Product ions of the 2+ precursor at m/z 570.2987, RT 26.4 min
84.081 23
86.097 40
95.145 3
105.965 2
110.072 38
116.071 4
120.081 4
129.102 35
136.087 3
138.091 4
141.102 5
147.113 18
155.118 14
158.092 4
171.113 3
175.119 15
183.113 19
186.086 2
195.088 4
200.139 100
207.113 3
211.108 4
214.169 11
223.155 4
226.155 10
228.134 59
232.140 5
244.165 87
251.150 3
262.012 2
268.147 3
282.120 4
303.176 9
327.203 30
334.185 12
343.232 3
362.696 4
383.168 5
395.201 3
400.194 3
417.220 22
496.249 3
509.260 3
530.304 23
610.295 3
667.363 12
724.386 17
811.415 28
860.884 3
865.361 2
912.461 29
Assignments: 175.119 [y(1)] | 232.140 [y(2)] | 303.176 [y(3)] | 417.220 [y(4)] | 530.304 [y(5)] | 667.363 [y(6)] | 334.185 [y(6)(2+)] | 724.386 [y(7)] | 362.696 [y(7)(2+)] | 811.415 [y(8)] | 912.461 [y(9)] | 228.134 [b(2)] | 610.295 [b(6)] | 158.092 [y(1)-NH3] | 400.194 [y(4)-NH3] | 211.108 [b(2)-NH3] | 200.139 [a(2)] | 186.086 [int(NA)] | 195.088 [int(GH)] | 223.155 [int(HL-CO)] | 251.150 [int(HL)] | 282.120 [int(SGH)] | 383.168 [int(TSGH)] | 395.201 [int(SGHL)] | 86.097 [immonium L/I] | 110.072 [immonium H]
Suggested sequence: NLTSGHLNAGR
Est. probability: 99%
Share of listed intensity explained: 60%; Protein match: Glycerol-3-phosphate dehydrogenase [NAD(+)] 1 (GPD1, Q00055); Measured neutral mass: 1138.583 Da; Peptide ends: one end was not made by the enzyme; Stretches of unproven order: N1-L2

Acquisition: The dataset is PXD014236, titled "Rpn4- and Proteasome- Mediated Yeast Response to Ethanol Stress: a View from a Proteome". Species: Saccharomyces cerevisiae. Sample details: medium: YPD. Proteolytic enzyme: trypsin. MS used: Q Exactive HF.